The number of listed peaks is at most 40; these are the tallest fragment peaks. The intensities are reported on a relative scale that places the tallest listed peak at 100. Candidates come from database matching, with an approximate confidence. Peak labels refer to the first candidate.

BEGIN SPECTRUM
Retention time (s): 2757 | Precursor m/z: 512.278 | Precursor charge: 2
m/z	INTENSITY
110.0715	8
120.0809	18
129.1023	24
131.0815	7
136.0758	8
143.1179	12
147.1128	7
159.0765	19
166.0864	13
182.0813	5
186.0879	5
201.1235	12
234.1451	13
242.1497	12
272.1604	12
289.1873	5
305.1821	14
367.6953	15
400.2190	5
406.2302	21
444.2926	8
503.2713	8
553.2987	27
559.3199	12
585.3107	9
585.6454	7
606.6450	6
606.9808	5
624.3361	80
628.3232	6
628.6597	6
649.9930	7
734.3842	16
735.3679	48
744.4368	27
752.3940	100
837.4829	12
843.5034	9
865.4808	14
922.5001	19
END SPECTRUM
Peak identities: 147.1128 y1, 234.1451 y2, 305.1821 y3, 406.2302 y4, 553.2987 y5, 624.3361 y6, 752.3940 y7, 865.4808 y8, 922.5001 y9, 159.0765 b2, 272.1604 b3, 400.2190 b4, 129.1023 y1-H2O, 734.3842 y7-H2O, 735.3679 y7-NH3, 367.6953 y7-H2O++, 131.0815 a2, 503.2713 precursor-H2O++, 242.1497 internal-IQ, 120.0809 imm(F)
Ranking:
1. TGIQAFTASK (confident)
Theoretical neutral mass: 1022.5397 Da | Bond coverage: 9 of 9 | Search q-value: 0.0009 | From protein: Glutaryl-CoA dehydrogenase, mitochondrial (GCDH, Q92947) | Species: Homo sapiens | Neutral mass: 1022.541 Da

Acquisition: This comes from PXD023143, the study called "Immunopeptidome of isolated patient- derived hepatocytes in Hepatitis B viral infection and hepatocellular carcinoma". Sample organism: Homo sapiens. Experimental condition: extract: HLA-I bound peptides (immunoprecipitation). The peptides were measured without protease digestion. The instrument in this experiment was Orbitrap Fusion Lumos; ions were fragmented by HCD.